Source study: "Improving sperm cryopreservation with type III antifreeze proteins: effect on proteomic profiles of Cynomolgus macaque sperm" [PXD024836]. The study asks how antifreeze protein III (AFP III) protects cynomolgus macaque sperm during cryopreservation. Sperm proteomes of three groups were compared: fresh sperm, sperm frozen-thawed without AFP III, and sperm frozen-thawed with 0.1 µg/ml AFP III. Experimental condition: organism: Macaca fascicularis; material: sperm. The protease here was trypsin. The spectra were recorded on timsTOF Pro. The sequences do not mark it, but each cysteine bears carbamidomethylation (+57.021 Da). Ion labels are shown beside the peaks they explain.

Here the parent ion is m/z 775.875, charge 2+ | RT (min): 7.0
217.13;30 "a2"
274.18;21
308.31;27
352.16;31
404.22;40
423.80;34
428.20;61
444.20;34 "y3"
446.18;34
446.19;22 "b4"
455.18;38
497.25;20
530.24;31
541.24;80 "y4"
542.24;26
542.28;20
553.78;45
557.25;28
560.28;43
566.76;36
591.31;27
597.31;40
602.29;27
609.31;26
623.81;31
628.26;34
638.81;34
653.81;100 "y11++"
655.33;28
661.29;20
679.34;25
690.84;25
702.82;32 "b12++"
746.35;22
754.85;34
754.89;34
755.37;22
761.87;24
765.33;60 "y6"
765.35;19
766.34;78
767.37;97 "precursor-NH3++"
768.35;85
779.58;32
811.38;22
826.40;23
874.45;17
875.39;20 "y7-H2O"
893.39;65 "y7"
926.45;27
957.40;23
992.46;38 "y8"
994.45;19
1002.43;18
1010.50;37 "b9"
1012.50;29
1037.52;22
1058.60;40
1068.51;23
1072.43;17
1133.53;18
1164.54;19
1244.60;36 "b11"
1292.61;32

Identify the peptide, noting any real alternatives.
MISNIVQHSPHCK
Certainty: very high, 99%

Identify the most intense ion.
m/z 653.81 corresponds to y11++, i.e. the last 11 residues (SNIVQHSPHCK), charge 2+.

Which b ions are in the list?
b4, b9, b11 and b12.